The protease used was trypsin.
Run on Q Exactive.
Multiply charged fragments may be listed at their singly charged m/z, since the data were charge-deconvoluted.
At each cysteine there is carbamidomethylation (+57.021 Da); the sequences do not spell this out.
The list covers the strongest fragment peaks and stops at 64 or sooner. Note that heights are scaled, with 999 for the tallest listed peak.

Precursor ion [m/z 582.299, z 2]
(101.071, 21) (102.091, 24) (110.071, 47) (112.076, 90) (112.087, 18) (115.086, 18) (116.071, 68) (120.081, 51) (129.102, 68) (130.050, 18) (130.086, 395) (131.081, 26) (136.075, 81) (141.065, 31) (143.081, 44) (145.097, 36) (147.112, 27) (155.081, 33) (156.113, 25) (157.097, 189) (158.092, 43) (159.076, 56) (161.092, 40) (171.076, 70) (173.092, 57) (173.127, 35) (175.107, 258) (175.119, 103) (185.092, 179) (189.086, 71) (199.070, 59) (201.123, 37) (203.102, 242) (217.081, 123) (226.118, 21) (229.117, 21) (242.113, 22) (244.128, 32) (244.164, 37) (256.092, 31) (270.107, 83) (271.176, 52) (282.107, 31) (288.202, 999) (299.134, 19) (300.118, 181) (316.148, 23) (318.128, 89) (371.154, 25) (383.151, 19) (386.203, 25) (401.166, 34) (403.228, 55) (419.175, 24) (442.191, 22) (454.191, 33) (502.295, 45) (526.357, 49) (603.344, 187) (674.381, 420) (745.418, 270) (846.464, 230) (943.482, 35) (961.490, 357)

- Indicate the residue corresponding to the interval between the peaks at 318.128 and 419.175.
  The match is threonine (T): gap 101.047, residue mass 101.048.

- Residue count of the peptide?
  The peptide has 11 residues.

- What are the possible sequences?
  TTDTAATVDLR
Posterior probability: 0.99
Other possibilities: none

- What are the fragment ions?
  288.202: y2, 674.381: y6, 961.490: y9, 745.418: y7, 175.107: a2, 203.102: b2, 846.464: y8, 603.344: y5, 300.118: b3-H2O, 185.092: b2-H2O, 217.081: internal TD, 175.119: y1, 318.128: b3, 189.086: internal TD-CO, 199.070: internal TD-H2O, 173.092: internal TA, 403.228: y3, 271.176: y2-NH3, 502.295: y4, 143.081: internal AA, 158.092: y1-NH3, 201.123: internal TV, 145.097: internal TA-CO, 173.127: internal TV-CO, 943.482: y9-H2O, 401.166: b4-H2O, 155.081: internal TA-H2O, 244.128: internal TAA, 386.203: y3-NH3, 419.175: b4, 316.148: internal TVD, 226.118: internal TAA-H2O, 229.117: internal DL, 115.086: internal AA-CO, 112.087: immonium R-NH3

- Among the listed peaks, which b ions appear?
  b2, b3 and b4.

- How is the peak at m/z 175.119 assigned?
  What appears at m/z 175.119 is y1, namely the last residue (R), charge 1+.